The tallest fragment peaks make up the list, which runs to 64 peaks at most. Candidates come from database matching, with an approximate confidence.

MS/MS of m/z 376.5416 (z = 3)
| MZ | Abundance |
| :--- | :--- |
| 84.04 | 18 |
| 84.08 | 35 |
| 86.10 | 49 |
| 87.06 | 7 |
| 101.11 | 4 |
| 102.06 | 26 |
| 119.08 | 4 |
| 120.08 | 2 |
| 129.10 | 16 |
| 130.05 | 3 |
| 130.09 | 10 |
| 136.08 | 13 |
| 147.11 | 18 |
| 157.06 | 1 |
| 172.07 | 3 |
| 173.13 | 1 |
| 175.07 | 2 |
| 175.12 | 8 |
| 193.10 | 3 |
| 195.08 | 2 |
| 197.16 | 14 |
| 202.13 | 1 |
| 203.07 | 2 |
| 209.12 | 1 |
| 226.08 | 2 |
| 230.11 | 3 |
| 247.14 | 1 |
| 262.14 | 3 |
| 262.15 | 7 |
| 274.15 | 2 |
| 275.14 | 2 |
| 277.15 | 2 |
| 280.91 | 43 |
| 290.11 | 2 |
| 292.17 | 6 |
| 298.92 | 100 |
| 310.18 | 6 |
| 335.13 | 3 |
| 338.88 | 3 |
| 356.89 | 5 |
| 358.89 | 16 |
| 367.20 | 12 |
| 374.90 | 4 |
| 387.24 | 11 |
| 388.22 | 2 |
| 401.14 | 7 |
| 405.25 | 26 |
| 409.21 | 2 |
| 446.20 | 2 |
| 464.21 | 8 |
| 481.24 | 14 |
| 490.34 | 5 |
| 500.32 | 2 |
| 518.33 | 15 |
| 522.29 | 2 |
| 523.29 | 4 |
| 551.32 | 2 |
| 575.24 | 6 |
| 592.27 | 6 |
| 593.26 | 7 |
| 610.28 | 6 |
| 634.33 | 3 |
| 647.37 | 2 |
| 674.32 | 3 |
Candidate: KYLLENGYK
Assignment confidence: 99%
Modifications: none
Theoretical neutral mass: 1126.6023 Da
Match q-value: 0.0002
Protein's organism: Nitrososphaera viennensis
Order not fixed by the main ion series: K1-Y2
Assignments: {"147.11": "y1", "310.18": "y2", "367.20": "y3", "481.24": "y4", "610.28": "y5", "292.17": "b2", "405.25": "b3", "518.33": "b4", "647.37": "b5", "129.10": "y1-H2O", "130.09": "y1-NH3", "464.21": "y4-NH3", "592.27": "y5-H2O", "593.26": "y5-NH3", "274.15": "b2-H2O", "275.14": "b2-NH3", "387.24": "b3-H2O", "388.22": "b3-NH3", "500.32": "b4-H2O", "101.11": "a1", "490.34": "a4", "335.13": "internal NGY", "84.04": "imm(E-H2O)", "84.08": "imm(K-NH3)", "86.10": "imm(L/I)", "87.06": "imm(N)", "102.06": "imm(E)", "136.08": "imm(Y)"}

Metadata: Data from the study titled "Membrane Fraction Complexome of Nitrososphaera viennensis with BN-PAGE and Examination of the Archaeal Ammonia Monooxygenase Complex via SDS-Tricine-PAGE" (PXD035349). In terms of species, the sample is from Nitrososphaera viennensis EN76. The study characterises the membrane protein complexes of the ammonia-oxidizing archaeon Nitrososphaera viennensis to determine the subunit composition of the ammonia monooxygenase (AMO) complex. Membrane proteins from bioreactor-grown cells were separated by blue native PAGE, and gel bands were analysed by proteomics. The main AMO band was further resolved by SDS-Tricine-PAGE, and an AmoC band was digested with trypsin, chymotrypsin or GluC to distinguish AmoC homologs. Experimental condition: strain: EN76; material: membrane fraction; medium: freshwater medium with ammonium chloride and pyruvate; setting: continuous bioreactor culture; extract: n-dodecyl-beta-D-maltoside solubilised membrane proteins, gel bands. The digesting enzyme was trypsin. Mass spectrometer: Q Exactive HF. These are deconvoluted peaks, so an ion of higher charge, the precursor included, can appear at its 1+ m/z.